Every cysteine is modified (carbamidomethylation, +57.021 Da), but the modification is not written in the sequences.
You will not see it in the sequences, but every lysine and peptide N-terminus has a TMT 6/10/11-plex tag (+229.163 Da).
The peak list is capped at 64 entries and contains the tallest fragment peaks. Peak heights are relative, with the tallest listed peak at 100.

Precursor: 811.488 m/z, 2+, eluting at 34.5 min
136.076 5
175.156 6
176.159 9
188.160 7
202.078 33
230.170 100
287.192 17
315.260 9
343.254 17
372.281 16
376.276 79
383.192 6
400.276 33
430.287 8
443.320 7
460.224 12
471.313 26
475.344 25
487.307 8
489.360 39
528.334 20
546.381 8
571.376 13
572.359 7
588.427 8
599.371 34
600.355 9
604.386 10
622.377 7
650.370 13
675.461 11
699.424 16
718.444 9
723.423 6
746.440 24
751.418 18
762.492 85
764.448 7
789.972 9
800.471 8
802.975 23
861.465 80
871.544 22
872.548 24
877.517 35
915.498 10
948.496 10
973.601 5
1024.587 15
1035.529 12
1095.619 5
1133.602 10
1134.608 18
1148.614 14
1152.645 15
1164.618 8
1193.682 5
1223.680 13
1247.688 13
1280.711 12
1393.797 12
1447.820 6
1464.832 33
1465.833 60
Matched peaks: 230.17 -> tag ion | 287.19 -> b1 | 372.28 -> a2 | 376.28 -> y1 | 400.28 -> b2 | 443.32 -> a3 | 471.31 -> b3 | 475.34 -> y2 | 528.33 -> b4 | 571.38 -> a5 | 588.43 -> y3 | 599.37 -> b5 | 675.46 -> y4 | 718.44 -> a6 | 746.44 -> b6 | 762.49 -> y5 | 802.98 -> precursor-NH3²⁺
Assignment: GLAGAFNSSIVK
Estimated confidence: 99%
Close rivals: none
Modifications: only the fixed ones | Calculated monoisotopic mass: 1620.9605 Da | Intensity explained: 43% | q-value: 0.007 | Observed mass: 1620.961 Da

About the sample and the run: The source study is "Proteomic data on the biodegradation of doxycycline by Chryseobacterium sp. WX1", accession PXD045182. This sample is of Chryseobacterium sp. P567 origin. The sample: strain: WX1; material: cells; time: 24 h; medium: doxycycline degradation medium. Digest: trypsin. Instrument: Orbitrap Exploris 480 (fragmentation by HCD).